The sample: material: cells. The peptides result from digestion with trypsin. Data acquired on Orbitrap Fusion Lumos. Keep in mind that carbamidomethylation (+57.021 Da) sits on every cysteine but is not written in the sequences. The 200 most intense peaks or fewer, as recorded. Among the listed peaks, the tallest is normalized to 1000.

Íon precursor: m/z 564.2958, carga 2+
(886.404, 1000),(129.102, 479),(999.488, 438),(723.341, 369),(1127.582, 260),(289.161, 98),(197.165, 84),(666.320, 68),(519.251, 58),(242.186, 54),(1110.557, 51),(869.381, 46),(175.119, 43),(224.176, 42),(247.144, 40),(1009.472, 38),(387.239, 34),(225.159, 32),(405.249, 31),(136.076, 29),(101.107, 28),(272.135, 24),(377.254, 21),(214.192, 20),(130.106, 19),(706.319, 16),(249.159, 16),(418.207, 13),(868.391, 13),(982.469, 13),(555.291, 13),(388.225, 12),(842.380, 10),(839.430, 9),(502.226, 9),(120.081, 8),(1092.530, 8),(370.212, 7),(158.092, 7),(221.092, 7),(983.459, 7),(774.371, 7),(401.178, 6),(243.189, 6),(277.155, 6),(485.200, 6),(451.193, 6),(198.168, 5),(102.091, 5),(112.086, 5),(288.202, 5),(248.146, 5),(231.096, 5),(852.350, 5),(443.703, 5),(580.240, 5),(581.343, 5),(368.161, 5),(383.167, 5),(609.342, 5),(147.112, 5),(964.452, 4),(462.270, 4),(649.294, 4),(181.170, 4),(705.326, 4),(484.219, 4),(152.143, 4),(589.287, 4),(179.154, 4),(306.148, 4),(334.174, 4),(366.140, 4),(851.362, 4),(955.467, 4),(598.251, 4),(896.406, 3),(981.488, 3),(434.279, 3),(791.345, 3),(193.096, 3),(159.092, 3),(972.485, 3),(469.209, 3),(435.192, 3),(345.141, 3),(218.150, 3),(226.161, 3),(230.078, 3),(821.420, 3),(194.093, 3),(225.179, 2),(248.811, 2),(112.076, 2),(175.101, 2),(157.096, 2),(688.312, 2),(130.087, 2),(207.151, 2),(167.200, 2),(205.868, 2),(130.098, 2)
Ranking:
  KLYGFTENR | 0.99
PTMs: none; Calculated mass: 1126.5771 Da; Precursor error: -0.1 ppm; Intensity explained: 77%; Backbone bonds with an ion: 8 of 8; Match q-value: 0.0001; Residues whose order the peaks leave open: none
Ions assigned: 101.11 (a1); 112.09 (R-NH3 immonium); 120.08 (F immonium); 136.08 (Y immonium); 158.09 (y1-NH3); 175.12 (y1); 193.10 (int YG-CO); 214.19 (a2); 221.09 (int YG); 224.18 (b2-H2O); 225.16 (b2-NH3); 225.18 (b2-H2O 13C); 226.16 (b2-NH3 13C); 231.10 (int TE); 242.19 (b2); 243.19 (b2 13C); 249.16 (int LY-CO); 272.14 (y2-NH3); 277.16 (int LY); 289.16 (y2); 334.17 (int LYG); 345.14 (int TEN); 368.16 (int YGF); 377.25 (a3); 387.24 (b3-H2O); 388.23 (b3-NH3); 401.18 (y3-NH3); 405.25 (b3); 418.21 (y3); 434.28 (a4); 435.19 (y7-NH3++); 443.70 (y7++); 462.27 (b4); 469.21 (int YGFT); 502.23 (y4-NH3); 519.25 (y4); 555.29 (p-H2O++); 581.34 (a5); 609.34 (b5); 649.29 (y5-NH3); 666.32 (y5); 705.33 (y6-H2O); 706.32 (y6-NH3); 723.34 (y6); 821.42 (b7-H2O); 839.43 (b7); 868.39 (y7-H2O); 869.38 (y7-NH3); 886.40 (y7); 982.47 (y8-NH3); 999.49 (y8); 1127.58 (p)